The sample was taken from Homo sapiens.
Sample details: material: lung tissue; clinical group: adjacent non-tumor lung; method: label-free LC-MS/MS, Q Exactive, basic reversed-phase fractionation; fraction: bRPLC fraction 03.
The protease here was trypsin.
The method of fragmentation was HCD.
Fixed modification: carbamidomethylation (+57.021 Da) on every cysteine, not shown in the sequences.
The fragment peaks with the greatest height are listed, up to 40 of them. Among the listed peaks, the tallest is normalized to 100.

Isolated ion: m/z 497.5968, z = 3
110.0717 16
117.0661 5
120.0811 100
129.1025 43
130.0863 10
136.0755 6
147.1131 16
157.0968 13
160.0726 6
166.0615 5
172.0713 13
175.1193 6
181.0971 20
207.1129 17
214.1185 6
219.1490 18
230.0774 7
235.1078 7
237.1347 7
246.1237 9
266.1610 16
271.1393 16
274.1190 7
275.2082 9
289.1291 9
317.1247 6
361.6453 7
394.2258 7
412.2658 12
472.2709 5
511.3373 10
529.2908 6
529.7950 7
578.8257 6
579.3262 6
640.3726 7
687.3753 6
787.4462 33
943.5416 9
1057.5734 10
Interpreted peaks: 147.1131 y1+; 275.2082 y2+; 412.2658 y3+; 511.3373 y4+; 640.3726 y5+; 787.4462 y6+; 394.2258 y6++; 943.5416 y8+; 472.2709 y8++; 1057.5734 y9+; 529.2908 y9++; 578.8257 y10++; 129.1025 y1-H2O+; 130.0863 y1-NH3+; 687.3753 y12-NH3++; 317.1247 b3-H2O+; 160.0726 a2+; 157.0968 GV internal; 172.0713 NG internal; 207.1129 SF-CO internal; 214.1185 VN internal; 235.1078 SF internal; 237.1347 VH internal; 266.1610 HK internal; 271.1393 VNG internal; 110.0717 imm(H); 120.0811 imm(F); 529.7950 y9++ iso1; 579.3262 y10++ iso1
Leading candidate: [+43.0058]-GSFVNGVFEVHKK, 99%
Modifications: carbamylation on the N-terminus
Calculated monoisotopic mass: 1489.7678 Da
Precursor error: +0.5 ppm
Matched intensity: 81%
Species: Homo sapiens